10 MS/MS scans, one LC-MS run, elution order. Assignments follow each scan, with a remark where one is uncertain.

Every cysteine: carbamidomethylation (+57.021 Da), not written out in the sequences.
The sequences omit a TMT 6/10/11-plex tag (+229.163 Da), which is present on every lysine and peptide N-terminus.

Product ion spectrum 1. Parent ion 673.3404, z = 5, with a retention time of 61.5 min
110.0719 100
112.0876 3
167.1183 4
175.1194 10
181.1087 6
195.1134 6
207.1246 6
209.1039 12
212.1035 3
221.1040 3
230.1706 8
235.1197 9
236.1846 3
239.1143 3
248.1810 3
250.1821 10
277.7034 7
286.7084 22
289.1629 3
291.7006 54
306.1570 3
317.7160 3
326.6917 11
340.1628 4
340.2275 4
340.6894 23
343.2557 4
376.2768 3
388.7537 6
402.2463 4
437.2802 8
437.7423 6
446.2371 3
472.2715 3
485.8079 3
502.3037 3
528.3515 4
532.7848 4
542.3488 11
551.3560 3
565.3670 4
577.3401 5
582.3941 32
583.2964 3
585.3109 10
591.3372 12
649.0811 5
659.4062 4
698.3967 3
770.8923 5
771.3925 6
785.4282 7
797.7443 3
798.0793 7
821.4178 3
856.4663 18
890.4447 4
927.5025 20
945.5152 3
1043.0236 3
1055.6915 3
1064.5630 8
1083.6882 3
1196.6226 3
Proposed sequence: LRT[Phospho]PPPPLPHAHTPNQHHAASINS[Phospho]LNR
Reliability: 98%
Lower-ranked matches: none found
Fragment ions: 110.0719 is H immonium, 291.7006 is b3-H3PO4++, 582.3941 is b3-H3PO4, 340.6894 is b3++, 927.5025 is y9-H3PO4, 856.4663 is b5-H2O, 209.1039 is internal HA, 591.3372 is b8++, 542.3488 is b8-H3PO4++, 585.3109 is y5-H3PO4, 250.1821 is b2++, 175.1194 is y1, 235.1197 is internal PH, 230.1706 is tag ion, 1064.5630 is y10-H3PO4, 437.2802 is b6-H3PO4++, 785.4282 is y7-H3PO4, 207.1246 is internal PH-CO, 771.3925 is y14-H3PO4++ isotope, 181.1087 is internal HA-CO, 437.7423 is b5++, 388.7537 is b5-H3PO4++, 195.1134 is internal PP, 770.8923 is y14-H3PO4++, 340.1628 is internal PNQ, 659.4062 is b10-H3PO4++, 167.1183 is internal PP-CO, 402.2463 is y3, 343.2557 is b1, 340.2275 is b4-H3PO4++, 532.7848 is y10-H3PO4++, 112.0876 is R-NH3 immonium, 212.1035 is internal PN, 502.3037 is internal PPPPL, 821.4178 is y15-H3PO4++, 239.1143 is internal HT, 698.3967 is y6-H3PO4, 306.1570 is internal PHA, 289.1629 is y2, 1083.6882 is b8-H3PO4, 221.1040 is internal HT-H2O, 485.8079 is b7-H3PO4++

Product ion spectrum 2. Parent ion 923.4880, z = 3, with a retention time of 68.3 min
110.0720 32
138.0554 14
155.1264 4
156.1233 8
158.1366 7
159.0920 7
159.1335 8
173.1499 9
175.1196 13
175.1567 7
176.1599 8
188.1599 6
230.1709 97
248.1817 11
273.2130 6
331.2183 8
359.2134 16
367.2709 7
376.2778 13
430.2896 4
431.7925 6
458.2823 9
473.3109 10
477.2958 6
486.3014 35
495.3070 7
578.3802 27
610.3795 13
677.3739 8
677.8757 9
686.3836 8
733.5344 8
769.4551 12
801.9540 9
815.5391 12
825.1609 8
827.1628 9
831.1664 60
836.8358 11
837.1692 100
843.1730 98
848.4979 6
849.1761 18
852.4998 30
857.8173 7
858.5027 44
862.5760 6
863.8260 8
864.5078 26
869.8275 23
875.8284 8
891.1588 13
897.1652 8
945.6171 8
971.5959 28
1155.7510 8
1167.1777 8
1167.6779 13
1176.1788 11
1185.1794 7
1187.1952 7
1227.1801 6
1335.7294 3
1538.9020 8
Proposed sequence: EVKSS[Phospho]PSES[Phospho]PLM[Oxidation]EKK
Reliability: 65%
Lower-ranked matches: EVKSS[Phospho]PS[Phospho]ESPLM[Oxidation]EKK (prob. 25%); EVKS[Phospho]SPSES[Phospho]PLM[Oxidation]EKK (prob. 5%)
Same sequence; the site is what is uncertain.
Fragment ions for the leading candidate: 230.1709 is tag ion, 486.3014 is b5-H3PO4++, 971.5959 is b5-H3PO4, 578.3802 is y6-CH4SO++, 359.2134 is b1, 376.2778 is y1, 610.3795 is y6++, 815.5391 is b3, 458.2823 is b2, 331.2183 is a1, 945.6171 is y4-CH4SO, 733.5344 is y2, 1155.7510 is y6-CH4SO, 367.2709 is y2++, 862.5760 is y3, 431.7925 is y3++, 430.2896 is a2

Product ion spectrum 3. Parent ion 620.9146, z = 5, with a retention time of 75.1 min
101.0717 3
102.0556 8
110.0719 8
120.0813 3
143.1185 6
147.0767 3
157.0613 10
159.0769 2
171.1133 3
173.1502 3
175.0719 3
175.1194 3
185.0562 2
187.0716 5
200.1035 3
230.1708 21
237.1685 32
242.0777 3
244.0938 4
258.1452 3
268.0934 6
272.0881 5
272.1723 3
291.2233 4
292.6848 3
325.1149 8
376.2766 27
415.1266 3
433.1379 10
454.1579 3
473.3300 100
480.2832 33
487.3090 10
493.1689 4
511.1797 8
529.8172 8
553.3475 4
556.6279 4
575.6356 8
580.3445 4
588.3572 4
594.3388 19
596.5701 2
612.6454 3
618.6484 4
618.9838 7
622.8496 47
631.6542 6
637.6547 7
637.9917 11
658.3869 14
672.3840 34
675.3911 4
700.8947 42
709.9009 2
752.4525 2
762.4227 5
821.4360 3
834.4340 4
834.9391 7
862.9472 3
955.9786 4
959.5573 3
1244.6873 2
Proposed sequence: QKEDVEGVGTS[Phospho]DGEGAAGLSSDPK
Reliability: 55%
Lower-ranked matches: QKEDVEGVGT[Phospho]SDGEGAAGLSSDPK (prob. 30%); other (prob. 15%)
Same sequence; the site is what is uncertain.
Fragment ions for the leading candidate: 473.3300 is y2, 622.8496 is b7++, 700.8947 is b9++, 672.3840 is b8++, 480.2832 is b4++, 237.1685 is y2++, 376.2766 is y1, 230.1708 is tag ion, 594.3388 is b6++, 157.0613 is internal SS-H2O, 487.3090 is internal KE, 102.0556 is E immonium, 529.8172 is b5++, 143.1185 is internal GL-CO, 187.0716 is internal EG, 762.4227 is y5, 244.0938 is internal GEG, 588.3572 is y3, 675.3911 is y4, 200.1035 is internal GAA, 147.0767 is internal SS-CO, 175.0719 is internal SS, 959.5573 is b4, 101.0717 is Q immonium, 258.1452 is internal VGT, 171.1133 is internal GL, 1244.6873 is b7, 159.0769 is internal GT

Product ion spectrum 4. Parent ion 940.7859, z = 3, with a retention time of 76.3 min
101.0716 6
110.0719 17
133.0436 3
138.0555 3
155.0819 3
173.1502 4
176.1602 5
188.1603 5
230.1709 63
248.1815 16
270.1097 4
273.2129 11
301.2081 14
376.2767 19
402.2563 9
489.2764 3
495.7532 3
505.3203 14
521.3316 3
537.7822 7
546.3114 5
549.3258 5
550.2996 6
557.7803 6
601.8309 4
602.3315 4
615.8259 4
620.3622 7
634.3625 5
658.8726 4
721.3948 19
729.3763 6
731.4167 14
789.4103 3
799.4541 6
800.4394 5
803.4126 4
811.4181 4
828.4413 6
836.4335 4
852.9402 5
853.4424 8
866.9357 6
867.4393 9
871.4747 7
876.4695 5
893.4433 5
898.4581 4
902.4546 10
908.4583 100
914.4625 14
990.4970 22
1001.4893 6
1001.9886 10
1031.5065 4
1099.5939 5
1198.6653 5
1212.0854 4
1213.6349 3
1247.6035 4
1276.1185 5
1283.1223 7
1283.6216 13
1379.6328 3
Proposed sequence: ATFAGGS[Phospho]RDGVITCQPGDSEEK
Reliability: 99%
Lower-ranked matches: none found
Fragment ions: 230.1709 is tag ion, 990.4970 is y7, 376.2767 is y1, 721.3948 is y4, 505.3203 is y2, 301.2081 is b1, 273.2129 is a1, 1001.9886 is b18-H3PO4++ isotope, 402.2563 is b2, 867.4393 is b15-H3PO4++ isotope, 537.7822 is b9-H3PO4++, 620.3622 is b4, 101.0716 is Q immonium, 1001.4893 is b18-H3PO4++, 866.9357 is b15-H3PO4++, 634.3625 is y3, 549.3258 is b3, 893.4433 is y6, 615.8259 is b11-H3PO4++, 270.1097 is internal PGD, 495.7532 is y7++, 521.3316 is a3, 1379.6328 is y10, 133.0436 is C(cam) immonium

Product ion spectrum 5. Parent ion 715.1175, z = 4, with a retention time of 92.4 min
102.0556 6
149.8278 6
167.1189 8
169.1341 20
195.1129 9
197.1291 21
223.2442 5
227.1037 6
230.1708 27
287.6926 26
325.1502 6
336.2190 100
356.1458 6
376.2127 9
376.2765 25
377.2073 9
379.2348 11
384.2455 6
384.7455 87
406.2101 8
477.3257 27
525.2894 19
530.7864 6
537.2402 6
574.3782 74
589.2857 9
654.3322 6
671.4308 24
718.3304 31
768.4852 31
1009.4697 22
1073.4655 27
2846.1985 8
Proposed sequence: M[Oxidation]PDEPEEPVVTVSS[Phospho]PAVPPPTK
Reliability: 65%
Lower-ranked matches: M[Oxidation]PDEPEEPVVTVS[Phospho]SPAVPPPTK (prob. 15%); M[Oxidation]PDEPEEPVVT[Phospho]VSSPAVPPPTK (prob. 10%)
Same sequence; the site is what is uncertain.
Fragment ions for the leading candidate: 336.2190 is y4++, 384.7455 is y5++, 574.3782 is y3, 768.4852 is y5, 718.3304 is b4, 1073.4655 is b7, 230.1708 is tag ion, 477.3257 is y2, 287.6926 is y3++, 376.2765 is y1, 671.4308 is y4, 1009.4697 is b7-CH4SO, 197.1291 is internal PV, 169.1341 is internal PV-CO, 525.2894 is b3-CH4SO, 195.1129 is internal PP, 589.2857 is b3, 377.2073 is b1, 167.1189 is internal PP-CO, 356.1458 is internal EPE, 227.1037 is internal EP, 654.3322 is b4-CH4SO, 102.0556 is E immonium

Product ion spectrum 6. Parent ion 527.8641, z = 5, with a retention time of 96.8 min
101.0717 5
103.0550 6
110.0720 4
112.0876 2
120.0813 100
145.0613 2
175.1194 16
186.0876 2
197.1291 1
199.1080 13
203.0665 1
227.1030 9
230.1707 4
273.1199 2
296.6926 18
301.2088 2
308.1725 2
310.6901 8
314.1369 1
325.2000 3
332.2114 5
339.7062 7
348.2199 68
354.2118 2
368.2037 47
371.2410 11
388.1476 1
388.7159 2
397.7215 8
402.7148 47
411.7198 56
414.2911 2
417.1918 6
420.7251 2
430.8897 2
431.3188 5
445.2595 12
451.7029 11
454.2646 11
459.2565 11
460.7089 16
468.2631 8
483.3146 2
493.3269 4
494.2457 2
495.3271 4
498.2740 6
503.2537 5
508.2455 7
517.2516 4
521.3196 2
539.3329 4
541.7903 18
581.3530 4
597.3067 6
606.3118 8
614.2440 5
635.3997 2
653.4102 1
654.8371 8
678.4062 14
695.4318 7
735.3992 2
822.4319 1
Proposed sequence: ALS[Phospho]HDSIFFPESGQDPARPVR
Reliability: 99%
Lower-ranked matches: none found
Fragment ions: 120.0813 is F immonium, 348.2199 is y6++, 411.7198 is b6-H3PO4++, 368.2037 is b5-H3PO4++, 541.7903 is y10++, 460.7089 is b6++, 175.1194 is y1, 678.4062 is y6-NH3, 199.1080 is internal PE-CO, 371.2410 is y3, 451.7029 is b6-H2O++, 227.1030 is internal PE, 310.6901 is b4-H3PO4++, 606.3118 is y11++, 654.8371 is y12++, 468.2631 is b7-H3PO4++, 508.2455 is b7-H2O++, 695.4318 is y6, 339.7062 is y6-NH3++, 417.1918 is b5++, 597.3067 is y11-H2O++, 498.2740 is y9++, 614.2440 is internal PESGQD, 101.0717 is Q immonium, 581.3530 is y5-NH3, 110.0720 is H immonium, 230.1707 is tag ion, 517.2516 is b7++, 325.2000 is internal PAR, 354.2118 is y3-NH3, 273.1199 is internal SGQ, 414.2911 is b2, 186.0876 is internal GQ, 483.3146 is b3-H3PO4, 112.0876 is R-NH3 immonium, 145.0613 is internal SG, 301.2088 is b1, 735.3992 is b5-H3PO4, 521.3196 is internal PARPV, 822.4319 is b6-H3PO4, 314.1369 is internal PES, 388.1476 is internal SGQD, 197.1291 is internal PV, 203.0665 is internal DS

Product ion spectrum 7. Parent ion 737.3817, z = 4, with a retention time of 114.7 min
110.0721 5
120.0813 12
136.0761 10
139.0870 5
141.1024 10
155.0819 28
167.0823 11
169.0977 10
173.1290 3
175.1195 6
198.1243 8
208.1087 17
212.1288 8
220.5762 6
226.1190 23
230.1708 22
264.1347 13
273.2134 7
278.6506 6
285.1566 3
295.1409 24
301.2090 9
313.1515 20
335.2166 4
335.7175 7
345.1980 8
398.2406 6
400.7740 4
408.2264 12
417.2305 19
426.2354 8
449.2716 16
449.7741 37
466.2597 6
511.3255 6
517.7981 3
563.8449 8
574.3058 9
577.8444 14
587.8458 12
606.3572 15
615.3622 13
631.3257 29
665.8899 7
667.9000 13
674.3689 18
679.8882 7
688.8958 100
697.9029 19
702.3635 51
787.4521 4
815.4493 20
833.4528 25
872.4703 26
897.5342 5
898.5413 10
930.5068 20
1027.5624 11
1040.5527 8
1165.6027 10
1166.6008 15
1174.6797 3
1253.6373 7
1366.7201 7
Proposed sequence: DQTGALGPAPGASILSSS[Phospho]PPPPSTLYR
Reliability: 50%
Lower-ranked matches: DQTGALGPAPGASILSS[Phospho]SPPPPSTLYR (prob. 15%); DQTGALGPAPGASILS[Phospho]SSPPPPSTLYR (prob. 10%); DQTGALGPAPGAS[Phospho]ILSSSPPPPSTLYR (prob. 10%)
Same sequence; the site is what is uncertain.
Fragment ions for the leading candidate: 702.3635 is b5, 631.3257 is b4, 872.4703 is b7, 833.4528 is y7, 226.1190 is internal GPA, 230.1708 is tag ion, 930.5068 is y8, 815.4493 is b6, 313.1515 is internal PGAS, 417.2305 is y7++, 674.3689 is a5, 408.2264 is y7-H2O++, 1027.5624 is y9, 136.0761 is Y immonium, 574.3058 is b3, 426.2354 is internal PGASI, 345.1980 is b1, 1040.5527 is b9, 175.1195 is y1, 787.4521 is a6

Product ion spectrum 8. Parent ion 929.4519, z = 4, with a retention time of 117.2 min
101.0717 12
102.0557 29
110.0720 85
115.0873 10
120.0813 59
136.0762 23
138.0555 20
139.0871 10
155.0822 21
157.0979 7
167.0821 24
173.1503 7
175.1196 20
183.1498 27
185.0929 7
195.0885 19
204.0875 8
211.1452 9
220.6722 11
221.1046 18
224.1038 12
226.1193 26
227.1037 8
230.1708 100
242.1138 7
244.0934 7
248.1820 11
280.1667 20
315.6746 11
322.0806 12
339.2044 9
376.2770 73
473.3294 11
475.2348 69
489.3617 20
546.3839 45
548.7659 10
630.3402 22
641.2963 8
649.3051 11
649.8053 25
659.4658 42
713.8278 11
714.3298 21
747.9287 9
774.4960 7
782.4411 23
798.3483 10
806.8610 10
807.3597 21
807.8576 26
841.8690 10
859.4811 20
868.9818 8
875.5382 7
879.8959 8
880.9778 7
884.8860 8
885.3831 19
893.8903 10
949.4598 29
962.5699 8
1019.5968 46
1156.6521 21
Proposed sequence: REDGFDFSNEADSSIPGS[Phospho]PIQHGSTDLGIK
Reliability: 95%
Lower-ranked matches: none found
Fragment ions: 230.1708 is tag ion, 110.0720 is H immonium, 376.2770 is y1, 475.2348 is b6++, 120.0813 is F immonium, 1019.5968 is y8, 546.3839 is y3, 659.4658 is y4, 949.4598 is b6, 102.0557 is E immonium, 183.1498 is internal IP-CO, 782.4411 is y13-H3PO4++, 630.3402 is b3, 1156.6521 is y9, 155.0822 is internal PG, 859.4811 is y15-H3PO4++, 489.3617 is y2, 195.0885 is internal HG, 885.3831 is b14-NH3++, 322.0806 is internal PGS[Phospho], 101.0717 is Q immonium, 315.6746 is b3++, 649.3051 is b9++, 713.8278 is b10++, 798.3483 is b12-NH3++, 841.8690 is b13-NH3++, 548.7659 is b7++, 806.8610 is b12++, 893.8903 is b14++, 211.1452 is internal IP, 339.2044 is internal PIQ, 747.9287 is y12++, 962.5699 is y7, 884.8860 is b14-H2O++, 244.0934 is internal NE, 774.4960 is y5, 875.5382 is y6

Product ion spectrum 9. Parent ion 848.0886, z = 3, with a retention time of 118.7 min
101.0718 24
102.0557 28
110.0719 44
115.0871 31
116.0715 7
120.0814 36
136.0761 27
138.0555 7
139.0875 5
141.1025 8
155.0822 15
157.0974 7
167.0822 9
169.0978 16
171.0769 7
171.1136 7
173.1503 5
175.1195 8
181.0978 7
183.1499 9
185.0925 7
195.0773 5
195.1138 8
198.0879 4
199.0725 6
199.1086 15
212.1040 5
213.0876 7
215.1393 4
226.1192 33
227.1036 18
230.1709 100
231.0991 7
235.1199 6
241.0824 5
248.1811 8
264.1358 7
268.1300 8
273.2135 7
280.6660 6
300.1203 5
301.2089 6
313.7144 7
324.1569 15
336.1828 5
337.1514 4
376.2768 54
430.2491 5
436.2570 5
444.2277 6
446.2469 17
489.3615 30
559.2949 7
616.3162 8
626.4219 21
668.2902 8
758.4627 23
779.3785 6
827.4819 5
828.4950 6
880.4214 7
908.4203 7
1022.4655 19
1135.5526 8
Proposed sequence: AEEGYENLLS[Phospho]PSDMAHIK
Reliability: 75%
Lower-ranked matches: AEEGYENLLSPS[Phospho]DMAHIK (prob. 25%)
Same sequence; the site is what is uncertain.
Fragment ions for the leading candidate: 230.1709 is tag ion, 376.2768 is y1, 110.0719 is H immonium, 489.3615 is y2, 102.0557 is E immonium, 136.0761 is Y immonium, 626.4219 is y3, 1022.4655 is b7, 616.3162 is b4, 1135.5526 is b8, 559.2949 is b3, 313.7144 is y3++, 273.2135 is a1, 908.4203 is b6, 301.2089 is b1, 828.4950 is y5, 779.3785 is b5, 430.2491 is b2, 300.1203 is internal PSD

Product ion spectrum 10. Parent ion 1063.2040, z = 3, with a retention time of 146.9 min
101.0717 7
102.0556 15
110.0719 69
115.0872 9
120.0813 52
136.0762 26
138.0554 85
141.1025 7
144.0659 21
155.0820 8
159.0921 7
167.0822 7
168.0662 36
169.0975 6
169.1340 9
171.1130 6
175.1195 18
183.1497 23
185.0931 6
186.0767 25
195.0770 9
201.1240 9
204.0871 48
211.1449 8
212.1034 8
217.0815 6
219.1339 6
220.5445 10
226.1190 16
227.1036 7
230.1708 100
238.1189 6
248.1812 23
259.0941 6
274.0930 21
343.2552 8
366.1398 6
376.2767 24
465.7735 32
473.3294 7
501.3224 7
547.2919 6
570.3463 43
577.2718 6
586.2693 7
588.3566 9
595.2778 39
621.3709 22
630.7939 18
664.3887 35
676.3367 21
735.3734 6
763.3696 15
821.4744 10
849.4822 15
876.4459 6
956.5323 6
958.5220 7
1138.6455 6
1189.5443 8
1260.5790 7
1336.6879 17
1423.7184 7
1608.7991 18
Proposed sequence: LSAS[Phospho]PPGHPTPIDGGASPQFDLDVFISR
Reliability: 85%
Lower-ranked matches: other (prob. 15%)
Fragment ions: 230.1708 is tag ion, 110.0719 is H immonium, 120.0813 is F immonium, 570.3463 is b4-H3PO4, 621.3709 is y5, 676.3367 is b11++, 175.1195 is y1, 1608.7991 is y15, 1336.6879 is y11, 849.4822 is y7, 821.4744 is b7-H3PO4, 343.2552 is b1, 101.0717 is Q immonium, 473.3294 is a3, 958.5220 is b8-H3PO4, 501.3224 is b3, 1423.7184 is y12, 547.2919 is y9-H2O++

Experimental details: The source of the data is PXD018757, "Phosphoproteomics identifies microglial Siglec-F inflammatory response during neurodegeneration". The sample originates from Mus musculus. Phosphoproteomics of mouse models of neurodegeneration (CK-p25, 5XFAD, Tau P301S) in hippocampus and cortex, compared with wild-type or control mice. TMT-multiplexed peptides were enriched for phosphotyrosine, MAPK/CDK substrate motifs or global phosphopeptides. Sample conditions: method: TMT labelled, phosphopeptide enrichment, LC-MS/MS. Digestion enzyme: trypsin. MS/MS fragmentation: HCD.